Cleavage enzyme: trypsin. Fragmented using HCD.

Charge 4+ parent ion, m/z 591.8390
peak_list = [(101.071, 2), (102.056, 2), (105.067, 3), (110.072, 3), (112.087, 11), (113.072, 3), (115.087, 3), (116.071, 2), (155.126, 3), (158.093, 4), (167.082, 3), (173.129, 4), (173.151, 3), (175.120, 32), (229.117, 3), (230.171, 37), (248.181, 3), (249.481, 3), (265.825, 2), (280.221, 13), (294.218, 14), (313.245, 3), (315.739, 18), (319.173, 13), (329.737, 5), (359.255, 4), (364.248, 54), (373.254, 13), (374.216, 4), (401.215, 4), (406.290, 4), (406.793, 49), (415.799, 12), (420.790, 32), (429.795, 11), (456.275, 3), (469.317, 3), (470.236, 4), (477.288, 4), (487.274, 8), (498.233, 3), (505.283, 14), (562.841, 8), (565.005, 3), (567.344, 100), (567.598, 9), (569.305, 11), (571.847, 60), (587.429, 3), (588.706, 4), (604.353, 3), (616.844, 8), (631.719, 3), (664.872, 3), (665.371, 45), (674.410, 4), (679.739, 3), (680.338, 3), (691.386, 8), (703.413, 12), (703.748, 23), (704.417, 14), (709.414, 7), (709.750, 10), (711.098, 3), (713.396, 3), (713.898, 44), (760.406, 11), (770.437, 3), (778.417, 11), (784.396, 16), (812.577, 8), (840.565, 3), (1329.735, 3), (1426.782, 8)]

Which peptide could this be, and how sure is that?
[TMT6plex]-K[TMT6plex]AS[Phospho]LPPGSVK[TMT6plex]EEQAR (prob. 99%)

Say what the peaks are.
101.071: imm(Q); 102.056: imm(E); 112.087: imm(R-NH3); 158.093: y1-NH3; 175.120: y1; 230.171: tag ion; 294.218: b1++; 329.737: b2++; 364.248: b3-H3PO4++; 374.216: y3; 420.790: b4-H3PO4++; 469.317: b5-H3PO4++; 567.344: prec-H3PO4++++; 567.598: prec-H3PO4++++ isotope; 587.429: b1; 616.844: y9++; 665.371: y10++; 713.898: y11++; 770.437: y12++; 840.565: b4-H3PO4; 1329.735: y10; 1426.782: y11